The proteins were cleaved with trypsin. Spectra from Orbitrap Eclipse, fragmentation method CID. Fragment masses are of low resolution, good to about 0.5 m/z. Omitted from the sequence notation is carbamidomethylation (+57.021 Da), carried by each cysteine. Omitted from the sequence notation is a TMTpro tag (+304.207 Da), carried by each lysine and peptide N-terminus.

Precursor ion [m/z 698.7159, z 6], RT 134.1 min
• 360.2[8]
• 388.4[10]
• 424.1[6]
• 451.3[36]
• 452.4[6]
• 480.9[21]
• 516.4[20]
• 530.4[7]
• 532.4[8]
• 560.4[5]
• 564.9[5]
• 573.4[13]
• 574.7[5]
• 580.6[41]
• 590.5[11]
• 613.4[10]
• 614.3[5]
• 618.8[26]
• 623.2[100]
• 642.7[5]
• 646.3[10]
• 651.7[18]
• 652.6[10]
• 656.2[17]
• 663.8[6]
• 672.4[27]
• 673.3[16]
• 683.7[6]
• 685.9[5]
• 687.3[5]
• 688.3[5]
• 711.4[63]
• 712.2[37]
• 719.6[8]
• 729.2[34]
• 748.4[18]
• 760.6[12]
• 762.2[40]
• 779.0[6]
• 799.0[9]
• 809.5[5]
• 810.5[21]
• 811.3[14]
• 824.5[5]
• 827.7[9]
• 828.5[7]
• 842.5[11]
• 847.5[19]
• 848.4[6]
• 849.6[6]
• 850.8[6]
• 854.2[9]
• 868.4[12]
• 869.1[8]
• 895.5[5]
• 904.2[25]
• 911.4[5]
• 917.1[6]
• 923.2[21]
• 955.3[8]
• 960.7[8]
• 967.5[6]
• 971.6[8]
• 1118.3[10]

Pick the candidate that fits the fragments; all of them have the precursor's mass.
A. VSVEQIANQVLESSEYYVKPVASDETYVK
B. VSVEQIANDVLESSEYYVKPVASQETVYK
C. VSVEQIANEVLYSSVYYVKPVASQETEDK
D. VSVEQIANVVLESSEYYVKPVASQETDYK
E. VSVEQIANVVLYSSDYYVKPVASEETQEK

Option E: VSVEQIANVVLYSSDYYVKPVASEETQEK. Matched ions (b and y): 7 for A, 8 for B, 8 for C, 12 for D and 15 for E.

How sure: 99%
Peaks accounted for:
* 451.3 = y1
* 580.6 = y2
* 809.5 = y4
* 613.4 = y8++
* 711.4 = y10++
* 799.0 = y15+++
* 590.5 = b3
* 719.6 = b4
* 847.5 = b5
* 960.7 = b6
* 623.2 = b9++
* 729.2 = b11++
* 955.3 = b15++
* 1118.3 = b17++
* 452.4 = y1 13C
* 848.4 = b5 13C